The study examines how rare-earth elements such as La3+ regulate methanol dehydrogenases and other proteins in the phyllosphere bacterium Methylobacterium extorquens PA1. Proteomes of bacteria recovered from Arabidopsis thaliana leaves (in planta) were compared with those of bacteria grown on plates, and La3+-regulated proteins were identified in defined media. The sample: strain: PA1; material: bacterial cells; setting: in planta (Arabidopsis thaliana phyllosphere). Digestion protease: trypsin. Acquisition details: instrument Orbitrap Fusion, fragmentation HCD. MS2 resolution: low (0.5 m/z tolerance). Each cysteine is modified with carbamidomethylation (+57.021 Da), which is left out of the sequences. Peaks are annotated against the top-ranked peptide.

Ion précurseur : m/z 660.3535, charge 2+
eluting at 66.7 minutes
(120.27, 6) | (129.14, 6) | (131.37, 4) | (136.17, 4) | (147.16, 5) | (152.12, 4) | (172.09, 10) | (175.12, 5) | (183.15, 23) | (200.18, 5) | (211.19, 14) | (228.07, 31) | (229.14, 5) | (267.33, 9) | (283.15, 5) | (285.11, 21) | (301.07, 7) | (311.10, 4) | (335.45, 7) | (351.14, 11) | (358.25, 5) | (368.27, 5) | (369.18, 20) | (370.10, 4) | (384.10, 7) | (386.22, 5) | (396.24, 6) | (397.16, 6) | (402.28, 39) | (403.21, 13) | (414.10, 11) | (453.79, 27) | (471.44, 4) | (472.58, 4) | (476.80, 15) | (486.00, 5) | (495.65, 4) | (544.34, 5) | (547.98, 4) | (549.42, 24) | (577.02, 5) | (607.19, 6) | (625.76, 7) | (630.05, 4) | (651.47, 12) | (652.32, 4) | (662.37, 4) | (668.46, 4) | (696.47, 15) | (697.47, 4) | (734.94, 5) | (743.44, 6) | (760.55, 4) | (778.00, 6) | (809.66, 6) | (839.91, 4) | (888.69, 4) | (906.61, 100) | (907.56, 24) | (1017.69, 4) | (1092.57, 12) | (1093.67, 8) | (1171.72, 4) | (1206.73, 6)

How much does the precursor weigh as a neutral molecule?
Neutral mass: 1318.692 Da; formula: (m/z − 1.00728) × 2.

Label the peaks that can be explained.
- 147.16: y1 +K
- 402.28: y4 +PSA
- 549.42: y5 +F
- 696.47: y6 +F
- 809.66: y7 +L
- 906.61: y8 +P
- 453.79: y8^2
- 1092.57: y10 +GE
- 1206.73: y11 +N
- 228.07: b2 +IN
- 285.11: b3 +G
- 414.10: b4 +E
- 129.14: y1-H2O
- 1017.69: y9-H2O
- 211.19: b2-NH3
- 267.33: b3-H2O
- 396.24: b4-H2O
- 397.16: b4-NH3
- 607.19: b6-NH3
- 386.22: a4
- 743.44: a7
- 651.47: p-H2O^2
- 120.27: imm(F)
- 403.21: y4+i
- 697.47: y6+i
- 907.56: y8+i
- 1093.67: y10+i

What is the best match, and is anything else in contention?
INGEPLFFPSAK
Posterior probability: 99%
Also possible: none